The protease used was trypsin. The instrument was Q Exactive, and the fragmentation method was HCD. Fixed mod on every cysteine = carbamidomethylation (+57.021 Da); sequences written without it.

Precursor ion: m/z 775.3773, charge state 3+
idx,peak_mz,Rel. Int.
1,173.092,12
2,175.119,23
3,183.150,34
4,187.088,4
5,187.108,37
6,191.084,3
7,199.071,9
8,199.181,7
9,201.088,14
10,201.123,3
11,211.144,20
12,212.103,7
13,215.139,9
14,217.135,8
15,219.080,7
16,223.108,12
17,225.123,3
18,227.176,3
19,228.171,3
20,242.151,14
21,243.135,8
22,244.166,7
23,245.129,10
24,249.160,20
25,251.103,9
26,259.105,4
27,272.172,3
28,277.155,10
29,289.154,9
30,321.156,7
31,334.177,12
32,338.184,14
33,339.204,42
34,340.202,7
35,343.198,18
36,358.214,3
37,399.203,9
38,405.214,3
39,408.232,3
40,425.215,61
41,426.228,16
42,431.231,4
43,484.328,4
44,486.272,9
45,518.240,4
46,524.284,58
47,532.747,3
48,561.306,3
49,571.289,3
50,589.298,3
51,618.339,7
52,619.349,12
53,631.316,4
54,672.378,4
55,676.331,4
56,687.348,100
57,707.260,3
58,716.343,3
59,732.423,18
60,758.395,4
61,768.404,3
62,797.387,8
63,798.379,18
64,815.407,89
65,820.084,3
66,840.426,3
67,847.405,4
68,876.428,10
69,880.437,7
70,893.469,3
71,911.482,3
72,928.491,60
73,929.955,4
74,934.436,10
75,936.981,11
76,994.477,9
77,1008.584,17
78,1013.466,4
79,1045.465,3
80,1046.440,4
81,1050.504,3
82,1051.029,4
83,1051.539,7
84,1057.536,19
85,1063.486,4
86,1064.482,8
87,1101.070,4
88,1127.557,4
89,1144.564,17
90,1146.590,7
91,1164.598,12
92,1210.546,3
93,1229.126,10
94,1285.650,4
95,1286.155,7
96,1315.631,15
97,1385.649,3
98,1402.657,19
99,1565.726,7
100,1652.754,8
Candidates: {"SVFPIQSYSGNSELQYVSYR": "99%"}
Modifications: none
Calculated mass: 2323.1121 Da
Precursor error: -0.9 ppm
Cleavages seen: 16 of 19
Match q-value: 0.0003
Measured neutral mass: 2323.110 Da
Order taken from the database: S1-V2, I5-Q6, G10-N11
Ions assigned: y1 (175.12), internal-PI-CO (183.15), b2 (187.11), internal-PI (211.14), internal-EL-CO (215.14), internal-FP-CO (217.14), internal-SY-CO (223.11), internal-EL-H2O (225.12), internal-IQ (242.15), internal-EL (243.14), internal-FP (245.13), internal-SY (251.10), internal-SGN (259.11), y2-NH3 (321.16), b3 (334.18), y2 (338.18), internal-PIQ (339.20), internal-FPI (358.21), y6-H2O²⁺ (399.20), internal-LQY (405.21), y3 (425.22), b4 (431.23), internal-FPIQ (486.27), y4 (524.28), internal-PIQSY (589.30), b6 (672.38), internal-PIQSYS (676.33), y5 (687.35), y6-NH3 (798.38), y6 (815.41), y7 (928.49), y8 (1057.54), y9 (1144.56), y11 (1315.63), y12-NH3 (1385.65), y12 (1402.66), y13 (1565.73), y14 (1652.75)